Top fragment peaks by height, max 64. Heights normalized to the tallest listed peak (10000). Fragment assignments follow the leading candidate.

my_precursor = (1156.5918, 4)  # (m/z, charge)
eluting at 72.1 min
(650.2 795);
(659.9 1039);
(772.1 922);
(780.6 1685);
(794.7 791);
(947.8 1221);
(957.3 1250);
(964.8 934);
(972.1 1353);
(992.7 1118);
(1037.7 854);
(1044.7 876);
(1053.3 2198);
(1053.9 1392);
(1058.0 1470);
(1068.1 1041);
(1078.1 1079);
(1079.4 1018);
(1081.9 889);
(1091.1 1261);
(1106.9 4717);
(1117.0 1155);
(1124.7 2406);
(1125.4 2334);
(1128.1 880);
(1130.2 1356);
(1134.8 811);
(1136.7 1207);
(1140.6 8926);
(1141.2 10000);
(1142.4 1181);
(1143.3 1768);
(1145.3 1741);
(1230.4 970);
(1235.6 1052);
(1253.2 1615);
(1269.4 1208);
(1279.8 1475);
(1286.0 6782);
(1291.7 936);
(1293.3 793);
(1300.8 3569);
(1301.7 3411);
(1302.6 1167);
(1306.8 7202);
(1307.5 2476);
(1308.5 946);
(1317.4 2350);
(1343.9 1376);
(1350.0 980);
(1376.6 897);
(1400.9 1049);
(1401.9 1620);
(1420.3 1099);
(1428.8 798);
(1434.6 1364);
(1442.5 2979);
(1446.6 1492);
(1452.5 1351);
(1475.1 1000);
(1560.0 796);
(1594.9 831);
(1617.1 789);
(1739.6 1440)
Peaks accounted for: 1079.4 y8, 1317.4 y10, 1560.0 y12, 780.6 y12^2, 1434.6 y23^2, 1306.8 y32^3, 947.8 b16^2, 1068.1 b18^2, 1253.2 b21^2, 1401.9 b24^2, 650.2 y10-H2O^2, 1428.8 y11-NH3, 1279.8 b22-H2O^2, 1124.7 b19^2 or y18^2, 1475.1 b25^2 or y36^3
Putative peptide: SIVDYKPNLDLLEQQHQLIQEALIFDNKHTNYTM[Oxidation]EHIR - probable, 90%
PTMs: oxidation on M34 | Monoisotopic mass: 4622.3228 Da | Matched intensity: 22% | Species: Homo sapiens | Measured neutral mass: 4622.338 Da | Residues the ladder does not order: S1-K6, P7-Q15, Q17-L18, I19-E21, A22-I24, F25-D26, N27-K28, H29-T30, N31-R38

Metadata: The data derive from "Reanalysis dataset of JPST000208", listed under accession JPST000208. The origin of the sample is Homo sapiens. Experimental condition: material: cultured cells; health: colorectal cancer; mixed cell lines: SW480 (non-metastatic) and SW620 (metastatic). The proteins underwent trypsin digestion. Acquired on LTQ Orbitrap Velos. Fragment tolerance: 0.5 m/z.